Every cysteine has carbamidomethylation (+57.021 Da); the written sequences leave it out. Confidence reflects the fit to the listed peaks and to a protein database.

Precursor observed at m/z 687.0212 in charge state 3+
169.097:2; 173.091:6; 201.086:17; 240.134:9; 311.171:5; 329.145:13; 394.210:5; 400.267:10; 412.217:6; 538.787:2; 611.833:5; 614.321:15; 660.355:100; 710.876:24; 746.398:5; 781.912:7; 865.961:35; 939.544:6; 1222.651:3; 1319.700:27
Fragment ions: 400.267 (y3 +KPR); 939.544 (y8); 1222.651 (y11 +PAD); 611.833 (y11^2); 1319.700 (y12 +P); 660.355 (y12^2); 710.876 (y13^2 +T); 746.398 (y14^2 +A); 781.912 (y15^2 +A); 865.961 (y17^2 +PA); 201.086 (b2 +AE); 329.145 (b3 +Q); 173.091 (a2); 169.097 (PA internal); 240.134 (PAA internal); 311.171 (PAAA internal); 412.217 (PAKD internal)
Candidate peptides: {"AEQPAAATPPADQPAKDKPR": "90%"}
Mods: none; Molecular formula: C88H143N27O30; Intensity explained: 93%; Bond coverage: 9 of 19; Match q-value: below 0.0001; Protein's organism: Pseudomonas putida; Measured neutral mass: 2058.042 Da

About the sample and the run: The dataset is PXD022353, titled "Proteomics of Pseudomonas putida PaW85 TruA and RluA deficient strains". Sample source (organism): Pseudomonas putida KT2440. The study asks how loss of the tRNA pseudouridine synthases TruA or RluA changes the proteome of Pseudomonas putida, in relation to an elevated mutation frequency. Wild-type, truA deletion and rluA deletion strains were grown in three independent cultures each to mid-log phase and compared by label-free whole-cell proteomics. The protein sample was treated with trypsin for digestion. Analysis was carried out on LTQ Orbitrap XL.